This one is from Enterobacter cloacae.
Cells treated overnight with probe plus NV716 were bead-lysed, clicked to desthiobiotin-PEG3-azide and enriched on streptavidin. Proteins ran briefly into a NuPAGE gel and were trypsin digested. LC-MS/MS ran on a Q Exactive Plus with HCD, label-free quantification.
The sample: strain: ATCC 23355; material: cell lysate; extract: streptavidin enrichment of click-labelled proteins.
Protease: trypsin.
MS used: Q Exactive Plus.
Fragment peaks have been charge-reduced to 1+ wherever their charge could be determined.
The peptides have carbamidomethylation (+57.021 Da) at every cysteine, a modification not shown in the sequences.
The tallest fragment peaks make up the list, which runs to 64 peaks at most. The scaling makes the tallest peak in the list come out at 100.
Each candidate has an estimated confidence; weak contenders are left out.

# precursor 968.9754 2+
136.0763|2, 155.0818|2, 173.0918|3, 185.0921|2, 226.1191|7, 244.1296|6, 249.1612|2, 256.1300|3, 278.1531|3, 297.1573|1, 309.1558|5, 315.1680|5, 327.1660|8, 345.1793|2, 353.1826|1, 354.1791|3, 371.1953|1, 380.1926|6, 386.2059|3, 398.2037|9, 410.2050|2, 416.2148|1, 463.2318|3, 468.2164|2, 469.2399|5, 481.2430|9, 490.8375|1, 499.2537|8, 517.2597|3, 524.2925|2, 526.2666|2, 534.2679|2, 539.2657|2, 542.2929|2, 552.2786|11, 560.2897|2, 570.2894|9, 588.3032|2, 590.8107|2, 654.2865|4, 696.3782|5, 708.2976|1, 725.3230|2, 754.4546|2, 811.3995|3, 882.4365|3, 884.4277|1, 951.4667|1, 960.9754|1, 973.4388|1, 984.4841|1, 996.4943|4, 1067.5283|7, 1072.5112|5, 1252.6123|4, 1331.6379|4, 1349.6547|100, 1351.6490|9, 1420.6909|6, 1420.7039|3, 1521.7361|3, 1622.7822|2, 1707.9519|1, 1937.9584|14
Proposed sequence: ATAATTAPGQANADATFVMK, very strong
Formula: C82H133N23O29S; Theoretical neutral mass: 1935.9360 Da; Precursor mass error: +0.1 ppm; Cleavages seen: 14 of 19; Observed mass: 1935.936 Da; Order taken from the database: A1-T2, G9-Q10, A15-T16, F17-V18, M19-K20
Ions assigned: {"278.1531": "y2", "524.2925": "y4", "696.3782": "y6", "811.3995": "y7", "882.4365": "y8", "996.4943": "y9", "1067.5283": "y10", "534.2679": "y10++", "1252.6123": "y12", "1349.6547": "y13", "1420.6909": "y14", "1521.7361": "y15", "1622.7822": "y16", "173.0918": "b2", "244.1296": "b3", "315.1680": "b4", "416.2148": "b5", "517.2597": "b6", "588.3032": "b7", "1331.6379": "y13-H2O", "155.0818": "b2-H2O", "226.1191": "b3-H2O", "297.1573": "b4-H2O", "398.2037": "b5-H2O", "499.2537": "b6-H2O", "570.2894": "b7-H2O", "327.1660": "TAPG internal", "345.1793": "TAAT internal", "354.1791": "APGQ internal", "371.1953": "TTAP internal", "468.2164": "PGQAN internal", "539.2657": "PGQANA internal"}